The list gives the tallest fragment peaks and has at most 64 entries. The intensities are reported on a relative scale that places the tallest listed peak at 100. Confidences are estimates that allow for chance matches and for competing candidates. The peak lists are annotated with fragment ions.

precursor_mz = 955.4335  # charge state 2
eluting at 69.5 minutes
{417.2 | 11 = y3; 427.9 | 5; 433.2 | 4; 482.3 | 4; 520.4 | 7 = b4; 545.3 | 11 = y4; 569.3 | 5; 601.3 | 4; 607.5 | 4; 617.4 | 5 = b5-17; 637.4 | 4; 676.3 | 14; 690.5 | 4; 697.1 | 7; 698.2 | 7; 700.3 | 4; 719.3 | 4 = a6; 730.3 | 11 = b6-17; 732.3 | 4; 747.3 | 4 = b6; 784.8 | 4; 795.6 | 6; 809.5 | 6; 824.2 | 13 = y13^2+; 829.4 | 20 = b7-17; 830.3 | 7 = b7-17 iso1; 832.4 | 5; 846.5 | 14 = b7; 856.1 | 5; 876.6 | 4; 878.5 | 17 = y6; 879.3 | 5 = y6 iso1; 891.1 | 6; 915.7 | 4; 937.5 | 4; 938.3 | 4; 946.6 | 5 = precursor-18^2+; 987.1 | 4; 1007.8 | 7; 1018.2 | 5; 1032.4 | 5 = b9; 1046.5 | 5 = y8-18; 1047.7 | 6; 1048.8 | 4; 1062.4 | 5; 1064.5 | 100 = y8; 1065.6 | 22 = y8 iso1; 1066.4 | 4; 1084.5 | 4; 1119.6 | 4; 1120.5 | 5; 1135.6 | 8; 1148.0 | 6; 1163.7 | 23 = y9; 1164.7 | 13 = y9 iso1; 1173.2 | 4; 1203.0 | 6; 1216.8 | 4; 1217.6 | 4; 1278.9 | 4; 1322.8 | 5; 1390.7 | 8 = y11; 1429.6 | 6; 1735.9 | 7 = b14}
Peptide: MMEQNLVGEWM(+15.99)QEIR
Confidence: 0.90
Other possibilities: MMEQNLVGEW(+15.99)MQEIR 0.05
Modified residues: oxidation on M11
Calculated monoisotopic mass: 1908.8532 Da
Matched intensity: 60%
Cleavages seen: 8 of 14
Source protein: Trigger factor (tig, U1FFQ4)
Protein's organism: Cutibacterium granulosum
Measured neutral mass: 1908.852 Da
Stretches of unproven order: E3-Q4, N5-L6, G8-E9, W10-M11, E13-I14

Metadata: Organism(s): Cutibacterium granulosum DSM 20700. The peptides result from digestion with trypsin. Note that the data were acquired on Orbitrap Fusion Lumos with CID fragmentation. Fragment tolerance: 0.5 m/z.